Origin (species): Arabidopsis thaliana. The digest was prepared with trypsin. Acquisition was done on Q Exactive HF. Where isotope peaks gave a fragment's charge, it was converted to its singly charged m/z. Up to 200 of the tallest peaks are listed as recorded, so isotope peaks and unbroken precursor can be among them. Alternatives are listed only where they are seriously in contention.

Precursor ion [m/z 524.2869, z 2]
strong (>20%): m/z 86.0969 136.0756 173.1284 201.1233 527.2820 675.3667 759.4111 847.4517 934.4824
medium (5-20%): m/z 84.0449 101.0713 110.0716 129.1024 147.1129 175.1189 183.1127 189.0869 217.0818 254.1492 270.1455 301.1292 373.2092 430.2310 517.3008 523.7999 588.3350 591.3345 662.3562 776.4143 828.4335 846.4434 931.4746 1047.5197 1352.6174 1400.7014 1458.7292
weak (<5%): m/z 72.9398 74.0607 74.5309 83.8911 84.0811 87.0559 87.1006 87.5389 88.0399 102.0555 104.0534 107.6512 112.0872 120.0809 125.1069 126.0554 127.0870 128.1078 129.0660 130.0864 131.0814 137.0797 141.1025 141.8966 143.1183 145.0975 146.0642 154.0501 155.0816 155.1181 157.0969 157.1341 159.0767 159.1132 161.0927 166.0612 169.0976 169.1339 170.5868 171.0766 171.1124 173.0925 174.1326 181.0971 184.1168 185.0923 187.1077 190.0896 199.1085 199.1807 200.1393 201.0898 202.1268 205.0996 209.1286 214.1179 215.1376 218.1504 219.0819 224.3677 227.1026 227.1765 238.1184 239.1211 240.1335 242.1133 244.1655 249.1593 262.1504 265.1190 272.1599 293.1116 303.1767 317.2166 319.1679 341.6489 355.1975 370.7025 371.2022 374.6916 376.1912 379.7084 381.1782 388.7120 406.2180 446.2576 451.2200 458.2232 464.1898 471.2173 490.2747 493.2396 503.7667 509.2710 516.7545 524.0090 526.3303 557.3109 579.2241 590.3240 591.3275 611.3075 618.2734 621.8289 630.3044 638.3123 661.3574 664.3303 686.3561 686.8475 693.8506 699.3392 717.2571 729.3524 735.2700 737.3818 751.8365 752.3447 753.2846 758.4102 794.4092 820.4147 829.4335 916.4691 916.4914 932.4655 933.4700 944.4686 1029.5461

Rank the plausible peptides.
ISATSAAEVAK [secure]

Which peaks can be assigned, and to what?
74.06	imm. T
84.04	imm. E-H2O
84.08	imm. K-NH3
86.10	imm. L/I
87.10	imm. L/I 13C
102.06	imm. E
129.10	y1-H2O
130.09	y1-NH3
131.08	int SA-CO
143.12	int VA-CO
145.10	int AT-CO
147.11	y1
155.08	int AT-H2O
159.08	int SA
161.09	int TS-CO
171.08	int TS-H2O
171.11	int VA
173.09	int AT
173.13	a2
174.13	a2 13C
183.11	b2-H2O
184.12	b2-H2O 13C
189.09	int TS
190.09	int TS 13C
200.14	y2-H2O
201.12	b2
202.13	b2 13C
218.15	y2
244.17	a3
254.15	b3-H2O
272.16	b3
317.22	y3
355.20	b4-H2O
373.21	b4
379.71	y8-H2O(2+)
388.71	y8(2+)
446.26	y4
517.30	y5
588.34	y6
675.37	y7
758.41	y8-H2O
776.41	y8
847.45	y9
916.47	y10-H2O
934.48	y10

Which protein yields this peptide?
Similarity to transcription regulator (Q9FK48), residues 406 to 416 (other genes whose proteins hold it: 5).

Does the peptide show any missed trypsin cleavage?
None were missed.

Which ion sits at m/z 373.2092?
The identity of the m/z 373.2092 peak is b4: the first 4 residues (ISAT), charge 1+.

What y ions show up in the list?
y1, y2, y3, y4, y5, y6, y7, y8, y9 and y10.